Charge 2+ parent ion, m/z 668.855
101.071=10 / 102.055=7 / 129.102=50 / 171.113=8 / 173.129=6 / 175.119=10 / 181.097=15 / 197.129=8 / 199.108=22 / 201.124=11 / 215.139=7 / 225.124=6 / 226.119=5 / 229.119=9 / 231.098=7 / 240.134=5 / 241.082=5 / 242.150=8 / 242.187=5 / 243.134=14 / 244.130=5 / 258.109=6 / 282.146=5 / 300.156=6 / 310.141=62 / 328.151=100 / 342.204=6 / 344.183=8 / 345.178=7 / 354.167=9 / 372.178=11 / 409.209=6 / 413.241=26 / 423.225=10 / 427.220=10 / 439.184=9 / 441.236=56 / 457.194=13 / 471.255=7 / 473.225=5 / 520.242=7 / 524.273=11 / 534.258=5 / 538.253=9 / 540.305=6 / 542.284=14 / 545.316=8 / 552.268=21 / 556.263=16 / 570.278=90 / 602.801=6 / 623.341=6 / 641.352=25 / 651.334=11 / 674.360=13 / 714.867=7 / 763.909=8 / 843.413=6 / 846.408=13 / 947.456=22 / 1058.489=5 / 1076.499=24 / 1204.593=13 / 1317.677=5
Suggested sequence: unknown
Precursor neutral mass: 1335.695 Da

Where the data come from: In terms of species, the sample is from Borreliella burgdorferi. Recorded for this sample: run type: fraction series; strain: B31-5A4; extract: total proteome, high pH reversed-phase fractionation; fraction: fraction 1.